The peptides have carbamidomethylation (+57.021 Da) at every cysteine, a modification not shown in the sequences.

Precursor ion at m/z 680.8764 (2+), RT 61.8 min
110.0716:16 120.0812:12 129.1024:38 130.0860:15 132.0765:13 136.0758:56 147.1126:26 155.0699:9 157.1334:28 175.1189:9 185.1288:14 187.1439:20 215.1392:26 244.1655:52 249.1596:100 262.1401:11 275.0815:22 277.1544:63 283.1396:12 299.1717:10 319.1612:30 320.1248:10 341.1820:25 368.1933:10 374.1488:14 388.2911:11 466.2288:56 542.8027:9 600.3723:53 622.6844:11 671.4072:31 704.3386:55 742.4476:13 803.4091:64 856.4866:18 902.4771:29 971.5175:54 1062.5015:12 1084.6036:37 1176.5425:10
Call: LYIDNAAPDKLK
Confidence in the match: confident, 99%
Modified residues: none | Molecular formula: C62H101N15O19 | Theoretical neutral mass: 1359.7398 Da | Precursor mass error: -1.2 ppm | Share of listed intensity explained: 50% | Species: Homo sapiens
Peak assignments: 129.1024 is y1-H2O, 130.0860 is y1-NH3, 136.0758 is immonium Y, 147.1126 is y1, 249.1596 is a2, 277.1544 is b2, 341.1820 is internal PDK, 388.2911 is y3, 542.8027 is y10(2+), 600.3723 is y5, 671.4072 is y6, 742.4476 is y7, 856.4866 is y8, 971.5175 is y9, 1084.6036 is y10
Probable co-eluting peptide: ALNCVVGSQGMPK (2+, m/z 680.84): 185.1288 is b2, 244.1655 is y2, 299.1717 is b3, 704.3386 is y7, 803.4091 is y8, 902.4771 is y9, 1062.5015 is y10, 1176.5425 is y11

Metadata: The origin of the sample is Homo sapiens. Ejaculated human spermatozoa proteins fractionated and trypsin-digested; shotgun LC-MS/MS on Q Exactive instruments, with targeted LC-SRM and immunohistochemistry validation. Conditions of this sample: material: ejaculated spermatozoa. Enzymatic digestion was performed using trypsin. Fragmentation: HCD.